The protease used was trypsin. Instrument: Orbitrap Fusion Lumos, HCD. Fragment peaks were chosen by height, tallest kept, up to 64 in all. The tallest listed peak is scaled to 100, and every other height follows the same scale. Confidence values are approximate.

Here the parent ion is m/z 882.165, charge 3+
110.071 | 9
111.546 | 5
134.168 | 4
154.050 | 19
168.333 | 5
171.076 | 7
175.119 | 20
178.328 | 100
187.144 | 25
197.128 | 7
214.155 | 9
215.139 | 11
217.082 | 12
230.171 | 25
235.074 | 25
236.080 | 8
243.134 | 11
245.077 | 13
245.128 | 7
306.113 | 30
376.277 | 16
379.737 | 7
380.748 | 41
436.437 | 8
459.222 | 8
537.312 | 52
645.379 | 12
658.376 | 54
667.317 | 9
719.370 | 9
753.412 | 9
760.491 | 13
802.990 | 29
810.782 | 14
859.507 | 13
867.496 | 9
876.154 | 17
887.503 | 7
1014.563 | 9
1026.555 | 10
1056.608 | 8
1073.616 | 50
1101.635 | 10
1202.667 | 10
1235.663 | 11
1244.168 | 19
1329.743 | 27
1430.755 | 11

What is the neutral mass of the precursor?
2643.473 Da, calculated as (m/z − 1.00728) × 3.

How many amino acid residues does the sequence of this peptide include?
The peptide is 19 residues long.

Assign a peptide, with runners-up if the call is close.
  TLTGK(tmt)EIEIDIEPTDK(tmt)VER (99%)

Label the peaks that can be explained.
- y1, 175.119
- a2, 187.144
- b2-H2O, 197.128
- b2, 215.139
- int(TD), 217.082
- tag ion, 230.171
- int(EI), 243.134
- y4^2, 380.748
- y7^2, 537.312
- int(TGK(tmt)E), 645.379
- y9^2, 658.376
- y4, 760.491
- b6, 859.507
- precursor-H2O^3, 876.154
- y7, 1073.616
- b8, 1101.635
- y8, 1202.667
- b10, 1329.743
- y10, 1430.755

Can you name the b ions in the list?
b2, b6, b8 and b10.